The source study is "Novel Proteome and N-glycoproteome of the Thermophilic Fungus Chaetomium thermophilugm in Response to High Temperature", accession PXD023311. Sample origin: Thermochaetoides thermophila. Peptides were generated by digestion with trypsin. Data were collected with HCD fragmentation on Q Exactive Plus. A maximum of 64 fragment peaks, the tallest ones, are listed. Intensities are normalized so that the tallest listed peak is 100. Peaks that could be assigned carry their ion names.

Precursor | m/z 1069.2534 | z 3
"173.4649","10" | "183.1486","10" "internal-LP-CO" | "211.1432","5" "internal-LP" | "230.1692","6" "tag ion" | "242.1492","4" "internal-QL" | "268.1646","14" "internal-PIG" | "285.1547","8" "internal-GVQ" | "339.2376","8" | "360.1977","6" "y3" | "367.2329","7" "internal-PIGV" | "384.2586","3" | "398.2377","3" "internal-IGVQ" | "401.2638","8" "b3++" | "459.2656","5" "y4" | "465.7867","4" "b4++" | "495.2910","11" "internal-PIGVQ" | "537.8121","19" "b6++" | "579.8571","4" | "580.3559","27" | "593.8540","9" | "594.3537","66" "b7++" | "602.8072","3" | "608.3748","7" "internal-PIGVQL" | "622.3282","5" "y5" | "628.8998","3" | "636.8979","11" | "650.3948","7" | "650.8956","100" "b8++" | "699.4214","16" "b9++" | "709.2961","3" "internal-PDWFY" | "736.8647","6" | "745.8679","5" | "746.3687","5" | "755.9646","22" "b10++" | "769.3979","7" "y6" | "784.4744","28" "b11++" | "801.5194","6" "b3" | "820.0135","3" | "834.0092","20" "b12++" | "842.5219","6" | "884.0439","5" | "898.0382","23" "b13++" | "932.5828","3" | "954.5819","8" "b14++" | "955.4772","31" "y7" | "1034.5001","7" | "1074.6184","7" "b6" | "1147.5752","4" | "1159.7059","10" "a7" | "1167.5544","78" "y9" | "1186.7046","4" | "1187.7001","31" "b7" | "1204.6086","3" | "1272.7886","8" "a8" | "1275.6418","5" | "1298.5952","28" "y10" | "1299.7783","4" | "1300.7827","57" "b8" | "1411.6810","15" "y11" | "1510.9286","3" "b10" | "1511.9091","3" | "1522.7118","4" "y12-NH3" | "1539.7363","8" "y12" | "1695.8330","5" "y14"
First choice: [+229.1629]-VK[+229.1629]DESGLLPIGVQLMPDWFYVGQR 0.99
Mods: a TMT 6/10/11-plex tag on the N-terminus and a TMT 6/10/11-plex tag on K2
Molecular formula: C143[13C]8H235N33[15N]2O39S
Theoretical neutral mass: 3204.7411 Da
Intensity explained: 83%
Source protein: Large ribosomal subunit protein uL3m (CTHT_0002530, G0RZD0)
Species: Chaetomium thermophilum
Residues the ladder does not order: V1-D3, S5-G6, P16-D17, G22-R24